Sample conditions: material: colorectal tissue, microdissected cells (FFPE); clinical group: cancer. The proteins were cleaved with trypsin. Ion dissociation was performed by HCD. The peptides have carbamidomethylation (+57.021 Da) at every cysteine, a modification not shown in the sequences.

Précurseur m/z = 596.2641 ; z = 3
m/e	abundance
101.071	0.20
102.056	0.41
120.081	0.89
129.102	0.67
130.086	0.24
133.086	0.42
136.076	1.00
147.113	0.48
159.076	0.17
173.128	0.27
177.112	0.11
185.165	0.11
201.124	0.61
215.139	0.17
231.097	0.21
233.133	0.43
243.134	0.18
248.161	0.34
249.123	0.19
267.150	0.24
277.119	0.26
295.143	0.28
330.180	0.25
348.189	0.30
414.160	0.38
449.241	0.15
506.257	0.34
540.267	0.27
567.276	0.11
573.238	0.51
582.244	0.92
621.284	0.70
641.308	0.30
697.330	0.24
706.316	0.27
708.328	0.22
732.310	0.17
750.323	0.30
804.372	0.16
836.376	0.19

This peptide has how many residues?
The peptide has 17 residues.

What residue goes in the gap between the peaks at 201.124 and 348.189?
Gap: 147.065 | Match: phenylalanine (F) | Residue mass: 147.068

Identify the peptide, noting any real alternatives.
VTFFEPGSGDEN(+0.98)GTSNK
ID confidence: 98%

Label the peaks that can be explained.
y(12)^2+ (582.24) | immonium F (120.08) | y(6) (621.28) | y(1)-18 (129.10) | b(2) (201.12) | y(12)-18^2+ (573.24) | y(1) (147.11) | immonium E (102.06) | int. PGSGD (414.16) | y(5) (506.26) | y(7) (750.32) | b(3) (348.19) | int. FF (295.14) | a(2) (173.13) | int. FE (277.12) | b(3)-18 (330.18) | int. FF-28 (267.15) | y(1)-17 (130.09) | int. TF (249.12) | y(7)-18 (732.31) | int. GT (159.08)